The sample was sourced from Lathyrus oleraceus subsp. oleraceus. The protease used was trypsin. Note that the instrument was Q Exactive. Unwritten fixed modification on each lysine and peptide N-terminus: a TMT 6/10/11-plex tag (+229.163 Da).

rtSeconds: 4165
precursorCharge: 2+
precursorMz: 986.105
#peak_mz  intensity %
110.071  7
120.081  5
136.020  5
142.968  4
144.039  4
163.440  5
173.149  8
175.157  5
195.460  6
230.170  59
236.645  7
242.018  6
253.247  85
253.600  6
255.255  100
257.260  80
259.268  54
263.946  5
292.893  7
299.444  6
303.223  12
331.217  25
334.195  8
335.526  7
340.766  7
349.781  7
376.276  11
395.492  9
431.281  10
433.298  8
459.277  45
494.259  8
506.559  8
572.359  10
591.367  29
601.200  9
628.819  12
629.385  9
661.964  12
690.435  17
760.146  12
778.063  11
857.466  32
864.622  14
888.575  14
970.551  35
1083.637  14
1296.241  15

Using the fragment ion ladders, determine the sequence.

The precursor, m/z 986.105 with charge state 2+, has neutral mass 1970.195 Da.

We read the y series from the C-terminus, starting from water plus a proton (19.018):
y1 376.276: +357.258 = K(+229.16)
y2 433.298: +57.022 = G
y4 591.367: +158.069 = maybe A + S, or G + T; order not shown
y5 690.435: +99.068 = V
y7 888.575: +198.140 = a gap consistent with V + V
From the final y ion to the whole peptide (MH+): 1082.63 = an unassigned stretch

The b ions, taken from the N-terminus, build up from a proton (1.007):
b1 331.217: +330.210 = T with the terminal +229.16
b2 459.277: +128.060 = Q
b3 572.359: +113.082 = L/I
b4 629.385: +57.026 = G
b6 857.466: +228.081 = maybe M + P, or N + N; order not shown
b7 970.551: +113.085 = L/I
b8 1083.637: +113.086 = L/I

Putting the steps together: TQLG<228.081>LL<198.140>V<158.069>GK. This is not a full sequence. I and L are not distinguished.

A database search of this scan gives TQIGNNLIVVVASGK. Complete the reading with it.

228.081: NN, 228.086 by calculation
198.140: VV, 198.137 by calculation
158.069: AS, 158.069 by calculation
The peptide's calculated mass is 1970.193 Da.

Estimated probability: 99%
Explained peaks: tag ion 230.17 | a1 303.22 | b1 331.22 | y1 376.28 | a2 431.28 | y2 433.30 | b2 459.28 | b3 572.36 | y4 591.37 | b4 629.39 | y5 690.44 | b6 857.47 | y7 888.58 | b7 970.55 | b8 1083.64